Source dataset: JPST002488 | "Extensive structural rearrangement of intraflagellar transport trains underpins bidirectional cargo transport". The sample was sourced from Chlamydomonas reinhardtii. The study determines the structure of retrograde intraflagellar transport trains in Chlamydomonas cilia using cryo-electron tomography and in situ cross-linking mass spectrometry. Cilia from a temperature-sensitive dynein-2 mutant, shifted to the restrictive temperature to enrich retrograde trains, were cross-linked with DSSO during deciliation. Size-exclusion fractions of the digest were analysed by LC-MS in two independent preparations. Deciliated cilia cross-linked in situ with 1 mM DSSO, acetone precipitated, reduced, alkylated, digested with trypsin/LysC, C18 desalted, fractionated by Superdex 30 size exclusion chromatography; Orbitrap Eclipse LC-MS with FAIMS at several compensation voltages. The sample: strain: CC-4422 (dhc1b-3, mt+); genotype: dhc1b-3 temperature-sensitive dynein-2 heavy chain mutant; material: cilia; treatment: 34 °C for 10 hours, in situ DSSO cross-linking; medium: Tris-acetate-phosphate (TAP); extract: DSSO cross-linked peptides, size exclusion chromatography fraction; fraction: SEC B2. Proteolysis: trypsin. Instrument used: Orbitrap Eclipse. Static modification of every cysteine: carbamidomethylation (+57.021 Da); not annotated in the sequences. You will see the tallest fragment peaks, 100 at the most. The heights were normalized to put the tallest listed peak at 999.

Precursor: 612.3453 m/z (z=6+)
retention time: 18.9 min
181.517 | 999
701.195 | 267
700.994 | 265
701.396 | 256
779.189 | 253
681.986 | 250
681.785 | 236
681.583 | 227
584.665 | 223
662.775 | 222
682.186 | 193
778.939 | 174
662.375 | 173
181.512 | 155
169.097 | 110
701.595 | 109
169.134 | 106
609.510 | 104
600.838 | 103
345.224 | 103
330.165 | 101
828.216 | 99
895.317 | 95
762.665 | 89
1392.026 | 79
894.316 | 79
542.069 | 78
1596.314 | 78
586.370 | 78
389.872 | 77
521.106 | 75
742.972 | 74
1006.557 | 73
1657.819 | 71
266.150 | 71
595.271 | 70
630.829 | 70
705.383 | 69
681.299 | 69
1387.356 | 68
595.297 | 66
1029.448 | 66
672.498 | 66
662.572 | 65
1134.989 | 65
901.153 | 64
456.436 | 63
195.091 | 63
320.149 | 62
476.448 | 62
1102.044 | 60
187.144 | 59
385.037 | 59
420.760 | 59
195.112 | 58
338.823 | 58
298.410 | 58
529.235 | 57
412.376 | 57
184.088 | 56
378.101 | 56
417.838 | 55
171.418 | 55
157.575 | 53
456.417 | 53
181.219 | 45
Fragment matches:
m/z 345.22: y3 +IGR
m/z 586.37: y6 +GAL
m/z 169.10: b2 +AP
m/z 266.15: b3 +P
m/z 609.51: parent-NH3^6+
Best match: APPPPPPSM[+15.9949]PPRPAVPVHLQHLVRPGSASVGALIGR (60%)
Precursor neutral mass: 3668.028 Da